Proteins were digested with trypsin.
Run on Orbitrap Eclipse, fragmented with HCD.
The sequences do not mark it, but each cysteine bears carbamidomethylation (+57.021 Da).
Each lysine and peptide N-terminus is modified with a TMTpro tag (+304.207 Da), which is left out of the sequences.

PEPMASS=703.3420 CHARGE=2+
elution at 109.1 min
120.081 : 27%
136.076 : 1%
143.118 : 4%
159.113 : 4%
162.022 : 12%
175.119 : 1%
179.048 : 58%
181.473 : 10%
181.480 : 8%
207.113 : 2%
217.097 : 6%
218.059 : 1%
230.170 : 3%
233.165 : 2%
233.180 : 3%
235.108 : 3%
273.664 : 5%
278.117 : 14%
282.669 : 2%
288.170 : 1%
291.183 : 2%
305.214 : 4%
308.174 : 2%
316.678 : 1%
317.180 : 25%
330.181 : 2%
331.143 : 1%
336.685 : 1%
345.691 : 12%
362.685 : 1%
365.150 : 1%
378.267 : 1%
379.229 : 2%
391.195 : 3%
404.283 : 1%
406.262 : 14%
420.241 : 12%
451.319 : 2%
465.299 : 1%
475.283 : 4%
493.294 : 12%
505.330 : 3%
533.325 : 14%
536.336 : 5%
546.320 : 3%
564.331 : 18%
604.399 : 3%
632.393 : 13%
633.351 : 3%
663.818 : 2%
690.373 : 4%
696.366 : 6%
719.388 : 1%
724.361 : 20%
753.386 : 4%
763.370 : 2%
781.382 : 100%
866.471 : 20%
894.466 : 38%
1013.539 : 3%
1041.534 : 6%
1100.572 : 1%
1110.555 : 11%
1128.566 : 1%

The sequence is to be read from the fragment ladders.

The precursor ion (m/z 703.3420, charge 2+) has a neutral mass of 1404.669 Da.

We read the y series from the C-terminus, starting from water plus a proton (19.018):
y1 179.048: +160.030 = C(+57.02)
y2 278.117: +99.069 = V
y3 365.150: +87.033 = S
Last y ion to MH+: 1040.53 = residues left unassigned

b-ion series, N-terminus onward, starting at 1.007 (a proton):
b1 406.262: +405.255 = T with the terminal +304.21
b2 493.294: +87.032 = S
b3 564.331: +71.037 = A
b4 724.361: +160.030 = C(+57.02)
b5 781.382: +57.021 = G
b6 894.466: +113.084 = L/I
b7 1041.534: +147.068 = F
b8 1128.566: +87.032 = S
What is left from the last b ion to MH+ less water: 259.10 = maybe C(+57.02) + V, or M + Q; order not shown

This spectrum was matched to TSACGLFSVC, which has a computed mass of 1404.670 Da. The masses do not tell L from I, so that choice is not read from the ladders.

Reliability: 0.99
Peaks accounted for: 179.048 y1 +C | 278.117 y2 +V | 365.150 y3 +S | 406.262 b1 +T | 493.294 b2 +S | 564.331 b3 +A | 724.361 b4 +C | 781.382 b5 +G | 894.466 b6 +L | 1041.534 b7 +F | 1128.566 b8 +S | 475.283 b2-H2O | 546.320 b3-H2O | 763.370 b5-H2O | 1110.555 b8-H2O | 378.267 a1 | 465.299 a2 | 536.336 a3 | 696.366 a4 | 753.386 a5 | 866.471 a6 | 1013.539 a7 | 1100.572 a8 | 207.113 int. FS-CO | 217.097 int. FS-H2O | 218.059 int. CG | 235.108 int. FS | 331.143 int. CGL | 120.081 immonium F | 305.214 intact tag